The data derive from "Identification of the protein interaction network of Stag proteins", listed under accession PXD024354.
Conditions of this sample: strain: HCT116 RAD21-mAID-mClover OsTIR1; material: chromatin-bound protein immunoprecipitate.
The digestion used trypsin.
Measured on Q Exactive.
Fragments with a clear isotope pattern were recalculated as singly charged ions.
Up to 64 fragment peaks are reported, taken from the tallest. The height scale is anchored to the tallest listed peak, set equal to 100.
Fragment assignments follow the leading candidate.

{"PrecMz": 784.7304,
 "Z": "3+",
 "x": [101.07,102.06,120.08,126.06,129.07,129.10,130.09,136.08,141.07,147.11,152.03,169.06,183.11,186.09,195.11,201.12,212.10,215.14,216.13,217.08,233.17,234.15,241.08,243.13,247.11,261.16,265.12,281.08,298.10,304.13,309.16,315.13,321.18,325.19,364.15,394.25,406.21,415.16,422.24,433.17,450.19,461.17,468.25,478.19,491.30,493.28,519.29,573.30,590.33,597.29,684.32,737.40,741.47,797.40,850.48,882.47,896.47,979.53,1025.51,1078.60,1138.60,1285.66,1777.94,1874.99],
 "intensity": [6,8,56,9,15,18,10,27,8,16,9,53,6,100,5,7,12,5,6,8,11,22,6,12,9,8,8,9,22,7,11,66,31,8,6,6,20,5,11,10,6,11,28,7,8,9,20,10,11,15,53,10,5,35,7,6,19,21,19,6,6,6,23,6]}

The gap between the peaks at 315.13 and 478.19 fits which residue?
A gap of 163.06 fits tyrosine (Y), residue mass 163.06.

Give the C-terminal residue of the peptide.
It is lysine (K).

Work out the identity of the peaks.
| m/z | ion |
|---|---|
| 147.11 | y(1) +K |
| 234.15 | y(2) +S |
| 321.18 | y(3) +S |
| 468.25 | y(4) +F |
| 597.29 | y(5) +E |
| 684.32 | y(6) +S |
| 797.40 | y(7) +L |
| 896.47 | y(8) +V |
| 1025.51 | y(9) +E |
| 1138.60 | y(10) +L |
| 1285.66 | y(11) +F |
| 1777.94 | y(16) |
| 1874.99 | y(17) +P |
| 186.09 | b(2) +GQ |
| 315.13 | b(3) +E |
| 478.19 | b(4) +Y |
| 129.10 | y(1)-H2O |
| 130.09 | y(1)-NH3 |
| 216.13 | y(2)-H2O |
| 169.06 | b(2)-NH3 |
| 298.10 | b(3)-NH3 |
| 461.17 | b(4)-NH3 |
| 183.11 | internal LS-H2O |
| 195.11 | internal PP |
| 201.12 | internal LS |
| 212.10 | internal PN |
| 215.14 | internal LE-CO |
| 217.08 | internal SE |
| 233.17 | internal FL-CO |
| 243.13 | internal LE |
| 261.16 | internal FL |
| 309.16 | internal PPN |
| 325.19 | internal PNL |
| 364.15 | internal SEF |
| 406.21 | internal PPPN |
| 422.24 | internal PPNL |
| 493.28 | internal PPNLA |
| 519.29 | internal PPPNL |
| 590.33 | internal PPPNLA |
| 101.07 | imm. Q |
| 102.06 | imm. E |
| 120.08 | imm. F |
| 136.08 | imm. Y |

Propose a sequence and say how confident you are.
GQEYPPPNLAFLEVLSEFSSK - 0.99

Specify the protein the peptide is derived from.
Cohesin subunit SA-1 (STAG1, Q8WVM7), residues 993 to 1013.

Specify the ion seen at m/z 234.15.
m/z 234.15 is assigned as y(2), that is, the last 2 residues (SK), charge 1+.